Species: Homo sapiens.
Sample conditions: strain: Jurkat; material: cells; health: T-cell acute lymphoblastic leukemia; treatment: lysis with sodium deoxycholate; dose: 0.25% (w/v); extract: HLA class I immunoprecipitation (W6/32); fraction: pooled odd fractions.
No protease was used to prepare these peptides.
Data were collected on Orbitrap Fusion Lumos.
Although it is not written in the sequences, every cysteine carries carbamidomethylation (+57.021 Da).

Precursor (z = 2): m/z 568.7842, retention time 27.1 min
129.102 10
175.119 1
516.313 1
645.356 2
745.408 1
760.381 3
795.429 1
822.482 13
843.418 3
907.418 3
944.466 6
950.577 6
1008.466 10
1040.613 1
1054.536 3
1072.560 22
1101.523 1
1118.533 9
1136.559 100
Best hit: KTM[+15.9949]DEVIER [0.90]
Elemental formula: C46H81N13O18S
Calculated monoisotopic mass: 1135.5543 Da
Intensity explained: 65%
Backbone bonds with an ion: 6 of 8
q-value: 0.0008
Identified fragments:
* 175.119 = y(1) +R
* 516.313 = y(4) +VIE
* 645.356 = y(5) +E
* 760.381 = y(6) +D
* 907.418 = y(7) +M[+15.9949]
* 1008.466 = y(8) +T
* 843.418 = y(7)-CH4SO
* 944.466 = y(8)-CH4SO
* 1136.559 = p